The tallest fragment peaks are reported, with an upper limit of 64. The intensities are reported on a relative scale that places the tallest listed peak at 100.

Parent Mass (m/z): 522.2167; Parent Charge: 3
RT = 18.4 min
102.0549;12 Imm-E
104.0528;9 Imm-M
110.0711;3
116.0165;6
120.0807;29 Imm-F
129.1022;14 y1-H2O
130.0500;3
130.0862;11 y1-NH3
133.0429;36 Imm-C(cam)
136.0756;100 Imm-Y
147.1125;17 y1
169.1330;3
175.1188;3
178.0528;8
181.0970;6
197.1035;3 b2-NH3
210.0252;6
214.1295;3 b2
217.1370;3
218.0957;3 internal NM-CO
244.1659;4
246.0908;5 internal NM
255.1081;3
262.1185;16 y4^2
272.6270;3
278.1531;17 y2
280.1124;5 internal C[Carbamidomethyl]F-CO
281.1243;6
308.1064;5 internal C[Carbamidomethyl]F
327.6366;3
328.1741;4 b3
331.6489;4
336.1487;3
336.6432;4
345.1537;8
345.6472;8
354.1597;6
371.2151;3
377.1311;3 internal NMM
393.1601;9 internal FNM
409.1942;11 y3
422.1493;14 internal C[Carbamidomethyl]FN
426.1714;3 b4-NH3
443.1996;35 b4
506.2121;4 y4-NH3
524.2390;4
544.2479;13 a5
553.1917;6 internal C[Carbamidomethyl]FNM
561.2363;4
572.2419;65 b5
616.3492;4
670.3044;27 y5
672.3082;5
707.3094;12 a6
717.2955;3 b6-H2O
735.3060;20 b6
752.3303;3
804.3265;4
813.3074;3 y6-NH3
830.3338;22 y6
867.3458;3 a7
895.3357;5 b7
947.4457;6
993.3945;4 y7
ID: GRNDEYC[Carbamidomethyl]FNMMK
Match confidence: 99%
Not ruled out: none
Modifications: carbamidomethylation on C7
Error: +0.9 ppm
Intensity explained: 81%
Backbone bonds with an ion: 10 of 11
Residues the ladder does not order: G1-R2

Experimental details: Digestion enzyme: trypsin. What were the spectra measured on? Orbitrap Exploris 480.